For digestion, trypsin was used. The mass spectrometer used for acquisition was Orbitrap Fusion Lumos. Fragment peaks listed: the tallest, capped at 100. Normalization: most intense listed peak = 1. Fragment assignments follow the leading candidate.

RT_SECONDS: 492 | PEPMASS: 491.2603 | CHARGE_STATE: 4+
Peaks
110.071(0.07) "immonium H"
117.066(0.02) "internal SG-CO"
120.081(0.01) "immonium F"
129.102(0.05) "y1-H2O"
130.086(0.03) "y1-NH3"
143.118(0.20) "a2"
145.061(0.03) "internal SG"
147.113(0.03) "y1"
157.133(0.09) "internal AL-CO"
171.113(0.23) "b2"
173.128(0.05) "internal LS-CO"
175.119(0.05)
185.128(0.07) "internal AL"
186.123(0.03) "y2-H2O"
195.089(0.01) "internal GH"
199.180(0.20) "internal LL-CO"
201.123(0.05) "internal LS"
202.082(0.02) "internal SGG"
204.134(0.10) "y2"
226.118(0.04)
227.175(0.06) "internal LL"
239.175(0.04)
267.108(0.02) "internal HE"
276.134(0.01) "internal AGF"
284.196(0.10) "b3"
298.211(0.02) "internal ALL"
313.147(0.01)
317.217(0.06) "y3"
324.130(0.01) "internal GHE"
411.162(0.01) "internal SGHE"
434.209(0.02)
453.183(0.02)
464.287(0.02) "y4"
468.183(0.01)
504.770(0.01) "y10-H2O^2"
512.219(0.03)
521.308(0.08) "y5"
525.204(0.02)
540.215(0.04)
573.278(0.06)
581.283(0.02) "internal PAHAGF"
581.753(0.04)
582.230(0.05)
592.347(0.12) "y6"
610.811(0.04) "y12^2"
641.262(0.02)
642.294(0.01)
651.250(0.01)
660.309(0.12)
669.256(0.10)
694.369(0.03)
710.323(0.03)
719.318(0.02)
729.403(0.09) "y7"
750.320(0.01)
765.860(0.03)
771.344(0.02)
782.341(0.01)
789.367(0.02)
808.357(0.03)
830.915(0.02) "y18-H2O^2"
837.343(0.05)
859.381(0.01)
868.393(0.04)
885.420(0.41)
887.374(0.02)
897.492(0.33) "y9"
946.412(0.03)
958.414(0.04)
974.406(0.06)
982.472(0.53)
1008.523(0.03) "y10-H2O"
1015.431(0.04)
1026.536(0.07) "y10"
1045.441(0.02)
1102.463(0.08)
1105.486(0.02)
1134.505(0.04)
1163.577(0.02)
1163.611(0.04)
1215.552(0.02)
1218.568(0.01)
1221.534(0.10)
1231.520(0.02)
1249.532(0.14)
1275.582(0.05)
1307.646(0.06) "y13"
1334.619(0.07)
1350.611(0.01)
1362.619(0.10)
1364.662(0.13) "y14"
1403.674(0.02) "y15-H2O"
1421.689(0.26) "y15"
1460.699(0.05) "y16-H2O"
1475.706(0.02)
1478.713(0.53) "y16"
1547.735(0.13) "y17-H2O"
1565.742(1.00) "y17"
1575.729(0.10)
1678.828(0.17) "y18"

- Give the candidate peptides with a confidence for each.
  VALLSGGGSGHEPAHAGFIGK
Conf.: 0.99
Runners-up: nothing close

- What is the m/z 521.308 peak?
  Peak m/z 521.308 -> y5: the last 5 residues (GFIGK), charge 1+.

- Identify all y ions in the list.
  y1, y2, y3, y4, y5, y6, y7, y9, y10, y12, y13, y14, y15, y16, y17 and y18.

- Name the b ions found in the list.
  b2 and b3.

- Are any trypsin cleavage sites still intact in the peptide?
  Count: 0.